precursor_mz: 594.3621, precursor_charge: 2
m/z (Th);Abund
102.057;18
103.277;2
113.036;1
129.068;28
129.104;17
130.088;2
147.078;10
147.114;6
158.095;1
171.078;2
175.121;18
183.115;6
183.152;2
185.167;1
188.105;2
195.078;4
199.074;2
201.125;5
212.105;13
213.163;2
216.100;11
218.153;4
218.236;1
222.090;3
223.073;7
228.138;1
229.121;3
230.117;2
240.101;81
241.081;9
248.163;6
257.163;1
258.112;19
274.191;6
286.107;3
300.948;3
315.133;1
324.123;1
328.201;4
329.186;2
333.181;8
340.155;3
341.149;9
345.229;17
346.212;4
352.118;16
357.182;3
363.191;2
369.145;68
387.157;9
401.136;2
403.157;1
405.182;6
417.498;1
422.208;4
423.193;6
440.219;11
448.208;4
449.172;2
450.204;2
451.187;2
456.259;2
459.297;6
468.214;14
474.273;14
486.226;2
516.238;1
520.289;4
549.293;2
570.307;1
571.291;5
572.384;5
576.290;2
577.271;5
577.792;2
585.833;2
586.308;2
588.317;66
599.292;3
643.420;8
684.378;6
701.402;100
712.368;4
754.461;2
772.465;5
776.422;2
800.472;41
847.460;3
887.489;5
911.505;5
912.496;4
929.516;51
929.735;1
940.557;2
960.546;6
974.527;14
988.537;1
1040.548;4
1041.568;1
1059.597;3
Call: KVLANLSVDTK
ID confidence: good
Mods: none
Molecular formula: C52H94N14O17
Intensity explained: 5%
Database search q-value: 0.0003
Measured neutral mass: 1186.710 Da
Identified fragments:
| m/z | ion |
|---|---|
| 147.11 | y1+ |
| 248.16 | y2+ |
| 363.19 | y3+ |
| 549.29 | y5+ |
| 776.42 | y7+ |
| 847.46 | y8+ |
| 960.55 | y9+ |
| 940.56 | b9+ |
| 129.10 | y1-H2O+ |
| 130.09 | y1-NH3+ |
Probable co-eluting peptide: EQEVLNEAVR (2+), giving y1+ 175.12, b2+ 258.11, y2+ 274.19, y3+ 345.23, b3+ 387.16, y4+ 474.27, b4+ 486.23, y5+ 588.32, y6+ 701.40, y7+ 800.47, y8+ 929.52

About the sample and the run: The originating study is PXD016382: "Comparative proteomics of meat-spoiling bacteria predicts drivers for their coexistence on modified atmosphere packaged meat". The peptides come from proteins digested with trypsin. Fragmentation was carried out by HCD, with Q Exactive HF-X as the instrument.